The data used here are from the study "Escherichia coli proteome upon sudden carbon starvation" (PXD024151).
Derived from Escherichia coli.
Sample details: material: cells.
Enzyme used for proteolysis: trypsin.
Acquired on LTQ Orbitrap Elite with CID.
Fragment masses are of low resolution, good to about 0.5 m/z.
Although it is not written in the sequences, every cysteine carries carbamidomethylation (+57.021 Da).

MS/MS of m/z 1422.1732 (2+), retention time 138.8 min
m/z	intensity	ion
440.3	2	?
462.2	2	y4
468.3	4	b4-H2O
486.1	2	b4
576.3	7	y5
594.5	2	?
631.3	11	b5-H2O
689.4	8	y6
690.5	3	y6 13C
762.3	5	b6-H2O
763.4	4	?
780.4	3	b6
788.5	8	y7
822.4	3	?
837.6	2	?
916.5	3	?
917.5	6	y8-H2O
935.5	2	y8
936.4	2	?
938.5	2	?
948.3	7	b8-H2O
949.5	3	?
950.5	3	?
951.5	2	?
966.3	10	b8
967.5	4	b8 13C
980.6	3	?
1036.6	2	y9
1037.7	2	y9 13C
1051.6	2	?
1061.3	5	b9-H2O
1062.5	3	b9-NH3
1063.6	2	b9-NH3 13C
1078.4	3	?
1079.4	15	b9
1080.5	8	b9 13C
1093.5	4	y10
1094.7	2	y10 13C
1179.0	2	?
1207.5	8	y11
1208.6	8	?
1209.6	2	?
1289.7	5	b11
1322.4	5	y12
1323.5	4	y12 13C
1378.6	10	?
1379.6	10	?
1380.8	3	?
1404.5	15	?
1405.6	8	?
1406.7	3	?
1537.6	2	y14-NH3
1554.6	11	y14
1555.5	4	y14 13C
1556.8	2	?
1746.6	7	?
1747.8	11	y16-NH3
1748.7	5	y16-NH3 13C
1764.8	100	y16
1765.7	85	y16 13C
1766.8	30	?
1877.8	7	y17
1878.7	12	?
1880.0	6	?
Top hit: EQEVYMGEIPLMTDNGTFVINGTER
Estimated confidence: 0.99
Chemical formula: C122H191N31O43S2 | Monoisotopic mass: 2842.3153 Da | Precursor error: +5.8 ppm | Intensity explained: 71% | Bonds covered: 14 of 24 | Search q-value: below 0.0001 | From protein: DNA-directed RNA polymerase subunit beta (rpoB, P0A8V4) | Species: Escherichia coli | Order taken from the database: E1-V4, Y5-M6, G7-E8, P10-L11, M12-T13, G22-R25